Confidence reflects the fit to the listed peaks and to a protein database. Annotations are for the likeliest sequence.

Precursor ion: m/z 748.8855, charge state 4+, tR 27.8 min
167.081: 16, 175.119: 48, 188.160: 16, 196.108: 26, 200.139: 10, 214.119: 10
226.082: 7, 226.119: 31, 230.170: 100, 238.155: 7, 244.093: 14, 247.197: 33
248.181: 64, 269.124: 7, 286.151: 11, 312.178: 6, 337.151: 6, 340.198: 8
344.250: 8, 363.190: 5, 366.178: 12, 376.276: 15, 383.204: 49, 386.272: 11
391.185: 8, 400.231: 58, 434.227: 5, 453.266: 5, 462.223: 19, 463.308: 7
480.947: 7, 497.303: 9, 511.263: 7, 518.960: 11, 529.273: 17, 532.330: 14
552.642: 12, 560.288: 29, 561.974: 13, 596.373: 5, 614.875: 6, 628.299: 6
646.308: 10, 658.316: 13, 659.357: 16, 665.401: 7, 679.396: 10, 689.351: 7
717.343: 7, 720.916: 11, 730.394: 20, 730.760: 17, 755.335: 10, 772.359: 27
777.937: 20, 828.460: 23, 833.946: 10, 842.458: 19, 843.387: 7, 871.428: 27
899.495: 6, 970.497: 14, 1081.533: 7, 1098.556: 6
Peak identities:
175.119  y1
230.170  whole tag
286.151  y2-NH3
383.204  y3-NH3
386.272  b1
400.231  y3
453.266  b7(3+)
497.303  b2-NH3
511.263  y4-H2O
529.273  y4
596.373  b3-NH3
614.875  b6(2+)
658.316  y5
679.396  b7(2+)
720.916  b8-H3PO4(2+)
755.335  y6-NH3
772.359  y6
777.937  b9-H3PO4(2+)
842.458  b10-H3PO4(2+)
871.428  y7
970.497  y8
1081.533  y9-NH3
1098.556  y9
Sequence: (tmt)-RQVEK(tmt)EET(ph)NEIQVVNEEPQR 0.99
PTMs: a TMT 6/10/11-plex tag on the N-terminus, a TMT 6/10/11-plex tag on K5 and phosphorylation on T8 | Precursor error: +2.0 ppm | Share of listed intensity explained: 47% | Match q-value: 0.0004 | Measured neutral mass: 2991.513 Da | Residues whose order the peaks leave open: Q2-E6, T8-I11, P18-Q19

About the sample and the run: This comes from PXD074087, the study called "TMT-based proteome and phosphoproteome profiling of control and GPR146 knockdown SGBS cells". The sample was sourced from Homo sapiens. The proteins had been digested by trypsin. MS2 spectra: HCD, acquired on Orbitrap Fusion Lumos.